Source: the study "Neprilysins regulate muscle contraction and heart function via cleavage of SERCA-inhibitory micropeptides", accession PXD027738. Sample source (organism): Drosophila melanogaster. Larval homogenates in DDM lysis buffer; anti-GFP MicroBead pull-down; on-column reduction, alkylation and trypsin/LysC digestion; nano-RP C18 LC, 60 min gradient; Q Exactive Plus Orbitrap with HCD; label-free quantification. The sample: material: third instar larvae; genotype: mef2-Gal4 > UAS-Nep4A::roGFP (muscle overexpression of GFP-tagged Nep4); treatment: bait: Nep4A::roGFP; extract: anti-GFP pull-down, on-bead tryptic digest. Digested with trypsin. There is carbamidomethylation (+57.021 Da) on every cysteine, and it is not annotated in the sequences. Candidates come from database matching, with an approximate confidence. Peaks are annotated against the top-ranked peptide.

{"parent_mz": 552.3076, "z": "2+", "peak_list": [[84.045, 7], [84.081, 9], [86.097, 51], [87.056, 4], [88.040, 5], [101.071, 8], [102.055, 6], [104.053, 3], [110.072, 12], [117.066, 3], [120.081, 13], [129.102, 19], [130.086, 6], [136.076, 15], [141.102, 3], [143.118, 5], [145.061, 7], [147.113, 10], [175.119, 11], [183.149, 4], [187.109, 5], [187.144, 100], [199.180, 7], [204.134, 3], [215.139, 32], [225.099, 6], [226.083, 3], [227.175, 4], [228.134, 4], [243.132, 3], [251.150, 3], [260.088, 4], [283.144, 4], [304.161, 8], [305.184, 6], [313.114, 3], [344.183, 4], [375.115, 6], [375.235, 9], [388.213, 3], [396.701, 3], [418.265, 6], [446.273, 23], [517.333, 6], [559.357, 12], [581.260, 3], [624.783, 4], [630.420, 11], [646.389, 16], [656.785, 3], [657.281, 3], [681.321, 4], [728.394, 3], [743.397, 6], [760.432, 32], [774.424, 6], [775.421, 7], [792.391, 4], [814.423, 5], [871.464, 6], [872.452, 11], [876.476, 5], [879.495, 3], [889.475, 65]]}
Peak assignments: 175.12 [y1+ +R]; 375.24 [y3+ +SI]; 446.27 [y4+ +A]; 559.36 [y5+ +I]; 646.39 [y6+ +S]; 760.43 [y7+ +N]; 889.48 [y8+ +E]; 215.14 [b2+ +TL]; 344.18 [b3+ +E]; 871.46 [y8-H2O+]; 872.45 [y8-NH3+]; 187.14 [a2+]; 243.13 [internal LE]; 84.05 [immonium E-H2O]; 86.10 [immonium L/I]; 87.06 [immonium N]; 102.06 [immonium E]
Best candidate: TLENSIASIR 99%
Modified residues: none | Formula: C46H82N14O17 | Calculated mass: 1102.5982 Da | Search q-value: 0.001